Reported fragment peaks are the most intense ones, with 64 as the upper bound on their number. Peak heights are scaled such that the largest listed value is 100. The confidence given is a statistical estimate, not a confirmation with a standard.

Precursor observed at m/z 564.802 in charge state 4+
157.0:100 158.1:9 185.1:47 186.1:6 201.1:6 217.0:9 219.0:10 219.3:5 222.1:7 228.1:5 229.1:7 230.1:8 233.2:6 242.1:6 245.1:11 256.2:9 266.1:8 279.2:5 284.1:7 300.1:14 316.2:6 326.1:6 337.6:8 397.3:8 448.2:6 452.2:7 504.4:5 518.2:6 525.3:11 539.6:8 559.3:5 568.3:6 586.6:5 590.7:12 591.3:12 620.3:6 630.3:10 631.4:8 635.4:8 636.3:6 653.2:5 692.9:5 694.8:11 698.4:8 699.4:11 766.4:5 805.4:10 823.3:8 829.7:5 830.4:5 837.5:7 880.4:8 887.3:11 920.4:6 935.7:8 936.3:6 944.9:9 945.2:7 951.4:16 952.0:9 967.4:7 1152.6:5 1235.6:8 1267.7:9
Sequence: ALALDETFKDAEDALQKLHK, 99%
Mods: none; Formula: C100H162N26O33; Bonds covered: 12 of 19; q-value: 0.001; Taxon: Homo sapiens; Observed mass: 2255.179 Da; Order taken from the database: A1-L2, E6-F8, A11-D13, L15-Q16, H19-K20
Marked peaks: 157.0: a2, 185.1: b2, 887.3: y15++, 525.3: y4, 630.3: y16+++, 944.9: y16++, 1267.7: y11, 256.2: b3, 635.4: y5-H2O, 397.3: y3, 698.4: y12++, 266.1: y2-H2O, 837.5: y7, 284.1: y2, 766.4: y6, 1152.6: y10

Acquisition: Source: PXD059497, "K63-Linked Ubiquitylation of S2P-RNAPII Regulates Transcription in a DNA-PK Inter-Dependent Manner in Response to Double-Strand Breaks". The sample was taken from Homo sapiens. Experimental condition: strain: U2OS; material: cell lysate immunoprecipitate; treatment: neocarzinostatin; time: 2 h; antibody: control IgG; extract: immunoprecipitation, on-bead digestion. Protein cleavage by trypsin. The instrument was Orbitrap Fusion Lumos, and the fragmentation method was HCD. Fragment masses are of low resolution, good to about 0.5 m/z.